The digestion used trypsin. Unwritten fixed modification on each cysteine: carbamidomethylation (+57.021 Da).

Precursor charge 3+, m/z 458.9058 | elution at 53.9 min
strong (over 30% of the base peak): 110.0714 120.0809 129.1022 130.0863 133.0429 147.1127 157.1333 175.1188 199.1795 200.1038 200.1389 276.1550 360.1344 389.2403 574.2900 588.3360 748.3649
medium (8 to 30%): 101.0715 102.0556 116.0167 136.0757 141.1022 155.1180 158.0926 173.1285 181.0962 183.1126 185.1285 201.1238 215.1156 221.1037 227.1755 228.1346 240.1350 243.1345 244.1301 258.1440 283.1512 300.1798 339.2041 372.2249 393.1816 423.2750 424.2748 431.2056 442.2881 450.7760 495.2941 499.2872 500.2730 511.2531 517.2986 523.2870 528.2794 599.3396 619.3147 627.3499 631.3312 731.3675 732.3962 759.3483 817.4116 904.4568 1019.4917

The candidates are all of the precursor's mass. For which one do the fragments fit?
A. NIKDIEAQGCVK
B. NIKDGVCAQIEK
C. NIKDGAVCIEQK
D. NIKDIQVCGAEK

B (NIKDGVCAQIEK).

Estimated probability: 0.99
Assigned peaks:
- 200.14: a2
- 748.36: y6
- 129.10: y1-H2O
- 133.04: immonium C(cam)
- 588.34: y5
- 147.11: y1
- 389.24: y3
- 574.29: y10++
- 130.09: y1-NH3
- 360.13: int(CAQ)
- 276.16: y2
- 500.27: y4-NH3
- 258.14: y2-H2O
- 517.30: y4
- 511.25: b5-NH3
- 528.28: b5
- 228.13: b2
- 1019.49: y9
- 101.07: immonium Q
- 102.06: immonium E
- 627.35: b6
- 904.46: y8
- 499.29: y4-H2O
- 339.20: b3-NH3